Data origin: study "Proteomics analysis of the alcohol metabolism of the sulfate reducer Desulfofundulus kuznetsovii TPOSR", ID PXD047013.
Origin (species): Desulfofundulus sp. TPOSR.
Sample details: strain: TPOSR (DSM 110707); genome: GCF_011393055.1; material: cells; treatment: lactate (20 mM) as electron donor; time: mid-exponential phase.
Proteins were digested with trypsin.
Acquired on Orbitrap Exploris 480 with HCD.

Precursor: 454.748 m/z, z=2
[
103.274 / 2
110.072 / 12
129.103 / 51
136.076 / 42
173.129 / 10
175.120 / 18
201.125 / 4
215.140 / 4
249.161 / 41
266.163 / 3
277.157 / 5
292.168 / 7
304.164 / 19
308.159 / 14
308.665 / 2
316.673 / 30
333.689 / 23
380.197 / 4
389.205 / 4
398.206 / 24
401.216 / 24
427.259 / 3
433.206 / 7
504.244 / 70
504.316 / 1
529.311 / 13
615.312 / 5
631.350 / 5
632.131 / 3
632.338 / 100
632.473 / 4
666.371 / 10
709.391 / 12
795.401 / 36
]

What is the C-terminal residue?
R = arginine.

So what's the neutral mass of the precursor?
Computed: 907.481 Da. Method: (m/z − 1.00728) × 2.

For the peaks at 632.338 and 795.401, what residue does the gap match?
The observed gap, 163.063, agrees with the residue mass of tyrosine (Y), 163.063.

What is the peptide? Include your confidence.
LYKAEER (confidence 99%)

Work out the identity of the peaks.
immonium Y (136.08), y1 (175.12), a2 (249.16), b2 (277.16), int YK (292.17), y2 (304.16), y5-NH3^2 (308.16), y5^2 (316.67), y6-H2O^2 (389.21), y6^2 (398.21), y3 (433.21), y4 (504.24), y5-NH3 (615.31), y5 (632.34), y6 (795.40)

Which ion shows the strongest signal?
m/z 632.338 corresponds to y5, i.e. the last 5 residues (KAEER), charge 1+.

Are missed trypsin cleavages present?
Total missed: 1 (after K3).

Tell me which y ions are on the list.
y1, y2, y3, y4, y5 and y6.

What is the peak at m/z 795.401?
The peak at m/z 795.401 is the ion y6, which here means the last 6 residues (YKAEER), charge 1+.